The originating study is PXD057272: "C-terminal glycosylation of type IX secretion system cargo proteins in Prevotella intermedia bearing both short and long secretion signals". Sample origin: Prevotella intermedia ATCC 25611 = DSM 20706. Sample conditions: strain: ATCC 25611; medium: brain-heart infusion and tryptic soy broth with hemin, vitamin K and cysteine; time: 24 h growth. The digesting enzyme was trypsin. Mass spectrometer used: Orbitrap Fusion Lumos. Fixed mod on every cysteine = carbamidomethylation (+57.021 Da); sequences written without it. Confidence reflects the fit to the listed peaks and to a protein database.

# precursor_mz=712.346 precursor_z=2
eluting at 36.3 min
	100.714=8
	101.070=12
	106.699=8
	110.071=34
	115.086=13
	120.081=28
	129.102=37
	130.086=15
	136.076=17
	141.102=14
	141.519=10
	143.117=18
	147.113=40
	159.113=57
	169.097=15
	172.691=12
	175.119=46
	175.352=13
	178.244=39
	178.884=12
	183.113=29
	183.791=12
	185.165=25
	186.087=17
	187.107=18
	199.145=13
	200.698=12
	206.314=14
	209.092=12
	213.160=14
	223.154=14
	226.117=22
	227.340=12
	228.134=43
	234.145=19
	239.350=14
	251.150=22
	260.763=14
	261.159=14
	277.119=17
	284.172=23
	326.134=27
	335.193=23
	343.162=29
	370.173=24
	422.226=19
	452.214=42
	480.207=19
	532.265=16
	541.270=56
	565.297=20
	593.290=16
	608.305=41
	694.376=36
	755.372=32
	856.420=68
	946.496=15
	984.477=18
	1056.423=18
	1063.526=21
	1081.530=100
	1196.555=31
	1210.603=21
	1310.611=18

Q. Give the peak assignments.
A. [(101.07, "immonium Q"), (120.08, "immonium F"), (129.10, "y1-H2O"), (130.09, "y1-NH3"), (147.11, "y1"), (226.12, "PQ internal"), (228.13, "b2"), (234.15, "y2"), (326.13, "b3-NH3"), (335.19, "y3"), (343.16, "b3"), (422.23, "y4"), (532.27, "y9-H2O²⁺"), (541.27, "y9²⁺"), (608.31, "y5"), (755.37, "y6"), (856.42, "y7"), (984.48, "y8"), (1063.53, "y9-H2O"), (1081.53, "y9"), (1196.56, "y10"), (1310.61, "y11")]

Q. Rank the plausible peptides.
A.
  INDPQTFWSTSK (confidence 99%)

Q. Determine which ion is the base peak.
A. The peak at m/z 1081.530 is assigned to y9, which represents the last 9 residues (PQTFWSTSK), charge 1+.

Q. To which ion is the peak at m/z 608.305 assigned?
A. m/z 608.305 = y5; the last 5 residues (WSTSK), charge 1+.